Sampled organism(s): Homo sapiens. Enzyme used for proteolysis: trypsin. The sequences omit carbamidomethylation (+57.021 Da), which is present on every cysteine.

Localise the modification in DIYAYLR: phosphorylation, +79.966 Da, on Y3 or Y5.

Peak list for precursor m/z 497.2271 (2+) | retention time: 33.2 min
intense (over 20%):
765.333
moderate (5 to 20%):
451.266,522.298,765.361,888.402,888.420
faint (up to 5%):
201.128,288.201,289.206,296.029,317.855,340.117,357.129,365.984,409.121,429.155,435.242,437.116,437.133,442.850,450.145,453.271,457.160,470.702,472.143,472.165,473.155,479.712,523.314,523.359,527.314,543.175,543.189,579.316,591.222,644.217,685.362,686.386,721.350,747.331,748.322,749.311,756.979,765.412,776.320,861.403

The answer is Y3, corresponding to DIY[Phospho]AYLR. What is seen for y3 at 451.266, b3 at 472.143 and y4 at 522.298 fits Y3 and does not fit Y5.

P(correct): 99%
Marked peaks:
- y2, 288.20
- y3, 451.27
- b3, 472.14
- y4, 522.30
- b4, 543.19
- int. IY[Phospho]AY, 591.22
- y5, 765.33
- y6-NH3, 861.40